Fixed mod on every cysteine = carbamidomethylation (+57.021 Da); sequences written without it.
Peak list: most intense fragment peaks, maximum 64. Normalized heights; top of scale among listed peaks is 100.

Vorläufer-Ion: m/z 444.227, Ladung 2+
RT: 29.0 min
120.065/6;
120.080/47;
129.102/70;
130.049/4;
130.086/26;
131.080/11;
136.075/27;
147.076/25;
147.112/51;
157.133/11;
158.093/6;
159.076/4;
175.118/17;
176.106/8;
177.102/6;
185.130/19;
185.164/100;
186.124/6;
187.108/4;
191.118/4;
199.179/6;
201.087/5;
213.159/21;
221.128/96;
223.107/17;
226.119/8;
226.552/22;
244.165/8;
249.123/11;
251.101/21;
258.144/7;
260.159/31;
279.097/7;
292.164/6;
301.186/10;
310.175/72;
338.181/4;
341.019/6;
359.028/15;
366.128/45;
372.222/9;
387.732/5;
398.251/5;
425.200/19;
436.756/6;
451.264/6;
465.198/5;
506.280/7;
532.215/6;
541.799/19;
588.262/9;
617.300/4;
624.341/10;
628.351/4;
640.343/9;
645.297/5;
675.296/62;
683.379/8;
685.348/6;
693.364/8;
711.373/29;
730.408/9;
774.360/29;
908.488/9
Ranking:
1. IVSYDYK: confident
Mods: none | Chemical formula: C42H62N8O13 | Calculated monoisotopic mass: 886.4436 Da | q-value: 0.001 | Protein: ABC-type dipeptide/oligopeptide/nickel transport system, permease component (Ferpe_1839, H9UEE7)
Peak annotations:
120.065/6 (?);
120.080/47 (?);
129.102/70 (y1-H2O);
130.049/4 (?);
130.086/26 (y1-NH3);
131.080/11 (?);
136.075/27 (immonium Y);
147.076/25 (?);
147.112/51 (y1);
157.133/11 (?);
158.093/6 (?);
159.076/4 (?);
175.118/17 (?);
176.106/8 (?);
177.102/6 (?);
185.130/19 (?);
185.164/100 (a2);
186.124/6 (?);
187.108/4 (?);
191.118/4 (?);
199.179/6 (?);
201.087/5 (?);
213.159/21 (b2);
221.128/96 (?);
223.107/17 (?);
226.119/8 (?);
226.552/22 (?);
244.165/8 (?);
249.123/11 (?);
251.101/21 (?);
258.144/7 (?);
260.159/31 (?);
279.097/7 (?);
292.164/6 (y2-H2O);
301.186/10 (?);
310.175/72 (y2);
338.181/4 (?);
341.019/6 (?);
359.028/15 (?);
366.128/45 (int. SYD);
372.222/9 (?);
387.732/5 (?);
398.251/5 (?);
425.200/19 (y3);
436.756/6 (?);
451.264/6 (?);
465.198/5 (int. VSYD);
506.280/7 (?);
532.215/6 (?);
541.799/19 (?);
588.262/9 (y4);
617.300/4 (?);
624.341/10 (?);
628.351/4 (?);
640.343/9 (?);
645.297/5 (?);
675.296/62 (y5);
683.379/8 (?);
685.348/6 (?);
693.364/8 (?);
711.373/29 (?);
730.408/9 (?);
774.360/29 (y6);
908.488/9 (?)

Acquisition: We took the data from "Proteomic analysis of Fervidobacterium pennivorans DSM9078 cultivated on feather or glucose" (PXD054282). The sample originates from Fervidobacterium pennivorans DSM 9078. Conditions of this sample: strain: DSM 9078; genome: CP003260. Proteolytic enzyme: trypsin. Analysis was carried out on Orbitrap Exploris 480.